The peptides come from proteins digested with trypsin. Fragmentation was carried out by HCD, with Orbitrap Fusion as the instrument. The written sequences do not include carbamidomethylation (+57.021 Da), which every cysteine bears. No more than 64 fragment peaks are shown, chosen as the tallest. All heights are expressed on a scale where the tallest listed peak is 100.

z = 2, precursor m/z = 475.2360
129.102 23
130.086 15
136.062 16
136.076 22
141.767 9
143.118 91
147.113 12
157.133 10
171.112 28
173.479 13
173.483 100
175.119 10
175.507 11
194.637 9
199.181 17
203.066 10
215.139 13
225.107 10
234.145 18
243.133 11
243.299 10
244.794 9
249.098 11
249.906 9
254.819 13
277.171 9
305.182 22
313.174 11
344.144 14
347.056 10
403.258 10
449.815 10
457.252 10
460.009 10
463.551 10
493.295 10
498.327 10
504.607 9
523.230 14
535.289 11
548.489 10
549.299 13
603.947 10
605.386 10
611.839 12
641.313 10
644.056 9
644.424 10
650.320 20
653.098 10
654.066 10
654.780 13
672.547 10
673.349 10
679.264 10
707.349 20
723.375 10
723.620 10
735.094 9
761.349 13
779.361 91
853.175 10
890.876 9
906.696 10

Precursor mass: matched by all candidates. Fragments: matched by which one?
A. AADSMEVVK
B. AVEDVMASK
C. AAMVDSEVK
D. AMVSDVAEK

Candidate B.

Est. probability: 0.99
Marked peaks:
129.102  y1-H2O
130.086  y1-NH3
143.118  a2
147.113  y1
171.112  b2
234.145  y2
305.182  y3
344.144  internal VED
535.289  y5
650.320  y6
761.349  y7-H2O
779.361  y7